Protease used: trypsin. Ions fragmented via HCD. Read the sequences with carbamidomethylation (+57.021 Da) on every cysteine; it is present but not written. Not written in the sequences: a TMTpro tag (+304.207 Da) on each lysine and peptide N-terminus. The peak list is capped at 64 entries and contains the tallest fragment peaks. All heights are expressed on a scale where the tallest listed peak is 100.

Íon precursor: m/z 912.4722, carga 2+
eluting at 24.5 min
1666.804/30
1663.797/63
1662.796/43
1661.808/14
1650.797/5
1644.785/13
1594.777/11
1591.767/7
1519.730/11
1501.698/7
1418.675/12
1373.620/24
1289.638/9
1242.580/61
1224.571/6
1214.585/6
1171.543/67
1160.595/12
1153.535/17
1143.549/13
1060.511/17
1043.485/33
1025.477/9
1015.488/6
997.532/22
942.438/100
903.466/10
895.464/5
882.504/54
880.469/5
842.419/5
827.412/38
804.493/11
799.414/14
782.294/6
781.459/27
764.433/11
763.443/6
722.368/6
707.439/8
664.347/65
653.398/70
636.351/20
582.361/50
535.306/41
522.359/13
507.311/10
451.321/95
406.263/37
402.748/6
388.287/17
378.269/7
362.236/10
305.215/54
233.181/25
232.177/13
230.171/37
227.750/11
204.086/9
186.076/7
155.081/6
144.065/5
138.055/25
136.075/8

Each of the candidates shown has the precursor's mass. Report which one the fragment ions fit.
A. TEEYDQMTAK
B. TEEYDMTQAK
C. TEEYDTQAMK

It is C, TEEYDTQAMK. Matched b and y ions: 13 for A, 13 for B and 18 for C.

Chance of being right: 99%
Peak identities: 136.075 = Y immonium, 305.215 = tag ion, 378.269 = a1, 406.263 = b1, 451.321 = y1, 507.311 = a2, 535.306 = b2, 582.361 = y2, 636.351 = a3, 653.398 = y3, 664.347 = b3, 763.443 = y4-H2O, 764.433 = y4-NH3, 781.459 = y4, 799.414 = a4, 827.412 = b4, 882.504 = y5, 903.466 = p-H2O^2+, 942.438 = b5, 997.532 = y6, 1015.488 = a6, 1025.477 = b6-H2O, 1043.485 = b6, 1143.549 = a7, 1153.535 = b7-H2O, 1160.595 = y7, 1171.543 = b7, 1214.585 = a8, 1224.571 = b8-H2O, 1242.580 = b8, 1289.638 = y8, 1373.620 = b9, 1418.675 = y9